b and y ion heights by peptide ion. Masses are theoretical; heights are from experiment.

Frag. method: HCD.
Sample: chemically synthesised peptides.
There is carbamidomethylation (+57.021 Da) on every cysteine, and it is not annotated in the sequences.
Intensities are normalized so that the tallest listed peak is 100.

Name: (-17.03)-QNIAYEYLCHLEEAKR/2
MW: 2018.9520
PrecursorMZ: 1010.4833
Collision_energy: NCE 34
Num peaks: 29
175.119 21 y1
226.082 4 b2
303.214 5 y2
339.166 86 b3
374.251 16 y3
410.203 100 b4
503.294 16 y4
521.759 6 y8++
573.267 25 b5
578.301 4 y9++
632.336 18 y5
659.832 9 y10++
702.309 14 b6
724.354 5 y11++
745.420 19 y6
805.885 6 y12++
841.404 5 y13++
882.479 26 y7
978.457 1 b8
1042.510 35 y8
1155.594 23 y9
1275.546 2 b10
1318.657 22 y10
1388.630 2 b11
1447.700 19 y11
1517.673 1 b12
1610.763 11 y12
1646.716 1 b13
1681.800 3 y13

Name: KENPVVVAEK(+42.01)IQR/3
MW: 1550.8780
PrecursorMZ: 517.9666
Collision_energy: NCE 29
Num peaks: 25
175.119 25 y1
208.634 2 y3++
258.145 4 b2
284.658 23 b5++
293.687 4 y4++
303.178 24 y2
334.192 15 b6++
358.208 7 y5++
372.188 19 b3
383.727 8 b7++
393.727 12 y6++
416.262 38 y3
443.261 9 y7++
469.241 23 b4
568.309 52 b5
586.367 44 y4
667.377 97 b6
715.410 65 y5
766.446 33 b7
786.447 100 y6
837.483 13 b8
885.515 47 y7
966.525 6 b9
984.584 32 y8
1136.631 3 b10

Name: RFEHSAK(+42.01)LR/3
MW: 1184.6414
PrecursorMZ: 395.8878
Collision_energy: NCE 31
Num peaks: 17
175.119 19 y1
265.176 2 y4++
285.643 43 b4++
288.203 16 y2
304.177 15 b2
329.159 10 b5++
364.677 3 b6++
377.222 4 y6++
433.219 100 b3
449.730 3 b7++
458.309 40 y3
506.272 3 b8++
529.346 53 y4
570.278 15 b4
616.378 83 y5
728.347 4 b6
753.437 3 y6

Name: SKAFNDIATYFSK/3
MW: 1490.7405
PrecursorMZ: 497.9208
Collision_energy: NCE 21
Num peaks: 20
147.113 1 y1
216.134 5 b2
234.145 3 y2
323.166 5 y5++
332.158 19 b6++
358.684 6 y6++
381.213 5 y3
388.701 8 b7++
415.226 2 y7++
424.219 2 b8++
434.240 2 b4
544.277 11 y4
548.283 2 b5
629.809 1 b11++
645.324 33 y5
663.310 89 b6
716.361 100 y6
776.394 13 b7
829.445 3 y7
847.431 4 b8

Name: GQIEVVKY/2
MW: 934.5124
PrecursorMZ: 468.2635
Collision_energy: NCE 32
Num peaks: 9
182.081 23 y1
186.087 100 b2
299.171 9 b3
310.176 77 y2
428.214 4 b4
508.313 18 y4
527.282 4 b5
637.356 35 y5
750.440 34 y6